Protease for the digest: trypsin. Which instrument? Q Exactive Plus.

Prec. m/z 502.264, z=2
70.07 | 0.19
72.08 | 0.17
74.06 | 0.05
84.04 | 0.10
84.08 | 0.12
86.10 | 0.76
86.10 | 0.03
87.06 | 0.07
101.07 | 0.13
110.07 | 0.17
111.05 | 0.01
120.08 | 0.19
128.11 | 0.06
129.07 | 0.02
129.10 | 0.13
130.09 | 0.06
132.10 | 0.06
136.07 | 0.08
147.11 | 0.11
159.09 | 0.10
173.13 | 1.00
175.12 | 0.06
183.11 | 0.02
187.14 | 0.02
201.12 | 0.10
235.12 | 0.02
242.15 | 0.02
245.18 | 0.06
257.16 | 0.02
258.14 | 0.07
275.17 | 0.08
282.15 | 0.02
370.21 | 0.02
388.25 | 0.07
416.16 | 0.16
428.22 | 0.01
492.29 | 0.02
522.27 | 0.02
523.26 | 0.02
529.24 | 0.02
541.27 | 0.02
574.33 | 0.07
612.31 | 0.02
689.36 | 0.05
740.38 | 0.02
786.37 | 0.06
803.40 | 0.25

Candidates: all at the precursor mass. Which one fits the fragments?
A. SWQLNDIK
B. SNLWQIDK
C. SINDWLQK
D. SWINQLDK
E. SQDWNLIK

The answer is C. Matches among the b and y ions: 1 for A, 2 for B, 7 for C, 1 for D and 1 for E.

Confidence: 99%
Annotation: 147.11 y1, 275.17 y2, 388.25 y3, 574.33 y4, 689.36 y5, 803.40 y6, 201.12 b2, 129.10 y1-H2O, 130.09 y1-NH3, 257.16 y2-H2O, 258.14 y2-NH3, 786.37 y6-NH3, 183.11 b2-H2O, 173.13 a2, 242.15 internal LQ, 416.16 internal NDW, 428.22 internal WLQ, 529.24 internal INDW, 84.04 imm. Q-NH3, 84.08 imm. K-NH3, 86.10 imm. L/I, 87.06 imm. N, 101.07 imm. Q, 159.09 imm. W